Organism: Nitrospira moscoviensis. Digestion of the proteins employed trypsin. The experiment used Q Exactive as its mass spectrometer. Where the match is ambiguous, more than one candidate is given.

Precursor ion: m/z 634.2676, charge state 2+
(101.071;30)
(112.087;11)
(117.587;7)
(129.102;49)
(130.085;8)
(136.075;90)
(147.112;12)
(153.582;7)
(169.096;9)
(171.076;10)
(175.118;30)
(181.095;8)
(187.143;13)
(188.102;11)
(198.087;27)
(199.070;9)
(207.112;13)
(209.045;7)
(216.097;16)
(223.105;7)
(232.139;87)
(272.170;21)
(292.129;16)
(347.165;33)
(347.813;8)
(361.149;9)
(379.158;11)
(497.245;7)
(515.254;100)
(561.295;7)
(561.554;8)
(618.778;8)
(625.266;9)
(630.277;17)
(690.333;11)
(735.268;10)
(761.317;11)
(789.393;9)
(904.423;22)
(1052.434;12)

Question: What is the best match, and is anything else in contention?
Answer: QSYQMDPAN(deam)GR (prob. 99%)

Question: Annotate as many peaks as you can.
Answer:
  101.071 a1
  112.087 Imm-R-NH3
  136.075 Imm-Y
  169.096 int PA
  175.118 y1
  188.102 a2
  198.087 b2-H2O
  199.070 b2-NH3
  216.097 b2
  232.139 y2
  292.129 int YQ
  347.165 y3
  361.149 b3-H2O
  379.158 b3
  515.254 y5
  625.266 prec-H2O(2+)
  630.277 y6
  735.268 b6-H2O
  761.317 y7
  1052.434 y9

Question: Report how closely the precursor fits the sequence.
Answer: The expected m/z is 634.2722, making the error -7.3 ppm.

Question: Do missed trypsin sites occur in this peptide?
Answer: Missed cleavages: none.